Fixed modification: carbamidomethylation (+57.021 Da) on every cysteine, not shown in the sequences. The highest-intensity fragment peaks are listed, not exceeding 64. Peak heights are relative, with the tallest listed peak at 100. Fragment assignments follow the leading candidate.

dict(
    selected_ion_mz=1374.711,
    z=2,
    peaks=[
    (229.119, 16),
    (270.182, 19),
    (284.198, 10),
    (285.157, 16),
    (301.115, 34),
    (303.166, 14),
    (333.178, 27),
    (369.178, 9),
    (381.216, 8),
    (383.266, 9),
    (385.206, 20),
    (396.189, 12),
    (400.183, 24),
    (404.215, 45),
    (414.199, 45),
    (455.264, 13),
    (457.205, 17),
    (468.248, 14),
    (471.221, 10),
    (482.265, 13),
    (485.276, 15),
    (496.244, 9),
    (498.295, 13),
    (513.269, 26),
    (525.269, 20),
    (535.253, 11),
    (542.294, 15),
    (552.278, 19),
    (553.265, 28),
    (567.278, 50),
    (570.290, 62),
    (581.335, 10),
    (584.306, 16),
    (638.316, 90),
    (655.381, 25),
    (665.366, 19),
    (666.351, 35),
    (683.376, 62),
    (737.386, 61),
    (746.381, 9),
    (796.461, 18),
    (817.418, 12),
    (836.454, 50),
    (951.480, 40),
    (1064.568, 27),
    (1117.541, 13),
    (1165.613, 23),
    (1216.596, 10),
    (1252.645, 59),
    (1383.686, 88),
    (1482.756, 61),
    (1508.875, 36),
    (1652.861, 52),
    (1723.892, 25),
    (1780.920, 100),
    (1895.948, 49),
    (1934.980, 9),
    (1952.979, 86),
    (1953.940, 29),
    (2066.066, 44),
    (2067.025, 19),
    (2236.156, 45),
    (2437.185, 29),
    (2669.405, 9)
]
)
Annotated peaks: {"y3+ +GEK": 333.178, "y4+ +A": 404.215, "y5+ +Y": 567.278, "y6+ +A": 638.316, "y7+ +V": 737.386, "y8+ +V": 836.454, "y9+ +D": 951.480, "y10+ +L": 1064.568, "y11+ +T": 1165.613, "y12+ +S": 1252.645, "y13+ +M": 1383.686, "y14+ +V": 1482.756, "y16+ +GL": 1652.861, "y17+ +A": 1723.892, "y18+ +G": 1780.920, "y19+ +N[Deamidated]": 1895.948, "y20+ +G": 1952.979, "y21+ +I": 2066.066, "y23+ +GI": 2236.156, "b2+ +LD": 229.119, "b4+ +GQ": 414.199, "b5+ +V": 513.269, "b6+ +G": 570.290, "b7+ +I": 683.376, "b8+ +I": 796.461, "b4-H2O+": 396.189, "b5-NH3+": 496.244, "b6-H2O+": 552.278, "b6-NH3+": 553.265, "b7-H2O+": 665.366, "b7-NH3+": 666.351, "a5+": 485.276, "a6+": 542.294, "a7+": 655.381, "int. VGI": 270.182, "int. GII": 284.198, "int. GQV": 285.157, "int. DGQ": 301.115, "int. VGII": 383.266, "int. DVVA": 385.206, "int. DGQV": 400.183}
Proposed sequence: LDGQVGIIGN[Deamidated]GAGLVMSTLDVVAYAGEK
Est. probability: 98%
Modified residues: deamidation on N10 | Matched intensity: 82% | Cleavages seen: 22 of 27 | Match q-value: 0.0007 | Protein: Succinate--CoA ligase [ADP-forming] subunit beta (sucC, A0ABY3Z1Y8) | Protein positions: 248-275

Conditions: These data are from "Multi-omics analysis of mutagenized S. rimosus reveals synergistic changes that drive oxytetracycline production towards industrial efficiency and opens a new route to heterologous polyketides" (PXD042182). Sampled organism(s): Streptomyces rimosus subsp. rimosus. The proteins had been digested by trypsin. Note that the instrument was Q Exactive HF. The software merged each recognised isotope cluster into one peak at charge 1.